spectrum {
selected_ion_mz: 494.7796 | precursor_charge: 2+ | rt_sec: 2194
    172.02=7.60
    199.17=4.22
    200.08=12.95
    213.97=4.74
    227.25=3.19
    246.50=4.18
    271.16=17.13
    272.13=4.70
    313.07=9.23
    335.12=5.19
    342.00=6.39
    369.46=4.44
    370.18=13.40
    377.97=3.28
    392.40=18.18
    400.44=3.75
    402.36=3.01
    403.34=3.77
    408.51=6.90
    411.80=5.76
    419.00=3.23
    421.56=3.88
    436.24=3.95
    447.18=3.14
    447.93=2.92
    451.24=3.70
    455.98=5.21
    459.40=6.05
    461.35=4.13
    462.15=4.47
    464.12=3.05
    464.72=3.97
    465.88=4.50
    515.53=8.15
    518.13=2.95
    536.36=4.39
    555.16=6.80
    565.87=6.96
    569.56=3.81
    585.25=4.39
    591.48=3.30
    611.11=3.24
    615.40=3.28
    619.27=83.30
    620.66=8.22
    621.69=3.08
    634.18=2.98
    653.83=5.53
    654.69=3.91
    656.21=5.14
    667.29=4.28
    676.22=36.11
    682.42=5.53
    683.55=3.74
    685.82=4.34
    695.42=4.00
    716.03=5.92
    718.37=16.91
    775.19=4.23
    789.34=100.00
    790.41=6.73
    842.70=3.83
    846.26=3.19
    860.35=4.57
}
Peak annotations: 619.27 (y5), 718.37 (y6), 789.34 (y7), 860.35 (y8), 200.08 (b2), 271.16 (b3), 370.18 (b4), 695.42 (b7), 172.02 (a2), 790.41 (y7 isotope)
Plausible peptides:
1) [Carbamidomethyl]-AAAVPVEFK | favoured, 65%
Measured neutral mass: 987.545 Da

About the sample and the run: The material is from Mus musculus. Digestion protease: trypsin. MS/MS on LTQ Orbitrap Discovery, fragmentation by CID. Fragment tolerance: 0.5 m/z.